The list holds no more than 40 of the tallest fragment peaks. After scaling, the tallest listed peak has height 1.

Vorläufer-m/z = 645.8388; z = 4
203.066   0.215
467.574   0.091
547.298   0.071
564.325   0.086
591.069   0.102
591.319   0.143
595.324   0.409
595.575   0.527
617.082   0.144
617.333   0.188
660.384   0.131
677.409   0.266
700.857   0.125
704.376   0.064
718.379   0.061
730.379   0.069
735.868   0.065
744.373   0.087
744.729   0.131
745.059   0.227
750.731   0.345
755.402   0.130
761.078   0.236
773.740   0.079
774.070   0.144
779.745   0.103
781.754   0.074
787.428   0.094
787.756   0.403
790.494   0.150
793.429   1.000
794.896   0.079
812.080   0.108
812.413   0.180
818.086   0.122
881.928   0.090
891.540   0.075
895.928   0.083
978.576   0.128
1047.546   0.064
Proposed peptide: DSPGLGYRPRPNYESTLIRFNK 0.90
Theoretical neutral mass: 2579.3245 Da
Backbone bonds with an ion: 11 of 21
Labelled peaks: {"793.429": "y20³⁺", "595.575": "y20⁴⁺ isotope", "595.324": "y20⁴⁺", "677.409": "y5", "761.078": "y19³⁺", "203.066": "b2", "617.333": "y21⁴⁺ isotope", "812.413": "b21³⁺ isotope", "790.494": "y6", "617.082": "y21⁴⁺", "774.070": "b20³⁺", "660.384": "y5-NH3", "978.576": "y8", "812.080": "b21³⁺", "564.325": "y4", "895.928": "b16²⁺", "891.540": "y7", "547.298": "y4-NH3", "704.376": "y17³⁺", "1047.546": "y17-NH3²⁺"}

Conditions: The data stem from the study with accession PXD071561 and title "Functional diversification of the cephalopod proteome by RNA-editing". The sample material stems from Doryteuthis pealeii. The sample was digested using trypsin. The instrument in this experiment was Orbitrap Exploris 480; ions were fragmented by HCD.